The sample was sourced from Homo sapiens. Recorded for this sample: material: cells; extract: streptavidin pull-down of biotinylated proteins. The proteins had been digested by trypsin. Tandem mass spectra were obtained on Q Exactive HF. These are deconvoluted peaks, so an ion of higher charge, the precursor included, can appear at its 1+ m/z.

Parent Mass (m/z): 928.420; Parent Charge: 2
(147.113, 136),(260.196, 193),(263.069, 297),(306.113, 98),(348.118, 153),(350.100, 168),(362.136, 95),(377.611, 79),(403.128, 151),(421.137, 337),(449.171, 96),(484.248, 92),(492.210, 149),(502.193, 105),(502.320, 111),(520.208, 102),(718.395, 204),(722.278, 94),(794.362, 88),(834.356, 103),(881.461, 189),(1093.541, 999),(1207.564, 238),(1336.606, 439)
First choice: ASM(ox)DVENPDYSEEILK
Assignment confidence: 99%
Modifications: oxidation on M3; Formula: C78H122N18O32S; Theoretical neutral mass: 1854.8193 Da; Intensity explained: 87%; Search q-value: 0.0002; Protein match: U3 small nucleolar RNA-associated protein 6 homolog (UTP6, Q9NYH9); Residues: 203-218; Observed mass: 1854.825 Da; Order not shown by the fragments: A1-M3, P8-D9, S11-E12, E13-I14
Labelled peaks:
147.113: y1
260.196: y2
263.069: internal-M(ox)D
306.113: b3
350.100: internal-SM(ox)D
362.136: internal-M(ox)DV
403.128: b4-H2O
421.137: b4
449.171: internal-SM(ox)DV
492.210: a5
502.193: b5-H2O
502.320: y4
520.208: b5
718.395: y6
881.461: y7
1093.541: y9
1207.564: y10
1336.606: y11